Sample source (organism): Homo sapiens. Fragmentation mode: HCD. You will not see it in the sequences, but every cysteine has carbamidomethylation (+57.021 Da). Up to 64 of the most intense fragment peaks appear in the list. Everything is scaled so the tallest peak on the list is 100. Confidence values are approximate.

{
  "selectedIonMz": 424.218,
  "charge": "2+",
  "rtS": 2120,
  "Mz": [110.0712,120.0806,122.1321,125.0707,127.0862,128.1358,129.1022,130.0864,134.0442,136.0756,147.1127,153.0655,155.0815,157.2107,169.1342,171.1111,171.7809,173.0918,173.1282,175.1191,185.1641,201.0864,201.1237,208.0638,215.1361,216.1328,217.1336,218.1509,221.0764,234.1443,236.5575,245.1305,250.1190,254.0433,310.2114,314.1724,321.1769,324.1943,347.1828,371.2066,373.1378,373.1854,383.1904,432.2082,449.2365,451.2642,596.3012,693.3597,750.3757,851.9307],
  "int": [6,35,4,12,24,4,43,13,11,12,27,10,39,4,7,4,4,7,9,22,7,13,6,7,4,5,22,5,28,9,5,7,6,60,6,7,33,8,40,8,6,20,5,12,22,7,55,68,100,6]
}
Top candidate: PGPFQSSK, probability 0.99
Chemical formula: C38H58N10O12
Intensity explained: 65%
Bonds covered: 7 of 7
Measured neutral mass: 846.421 Da
Assigned peaks: 120.0806 = Imm-F, 127.0862 = a(2), 129.1022 = y(1)-H2O, 130.0864 = y(1)-NH3, 147.1127 = y(1), 155.0815 = b(2), 216.1328 = y(2)-H2O, 217.1336 = int PF-CO, 234.1443 = y(2), 245.1305 = int PF, 321.1769 = y(3), 347.1828 = y(6)²⁺, 373.1854 = int PFQ, 432.2082 = y(4)-NH3, 449.2365 = y(4), 596.3012 = y(5), 693.3597 = y(6), 750.3757 = y(7)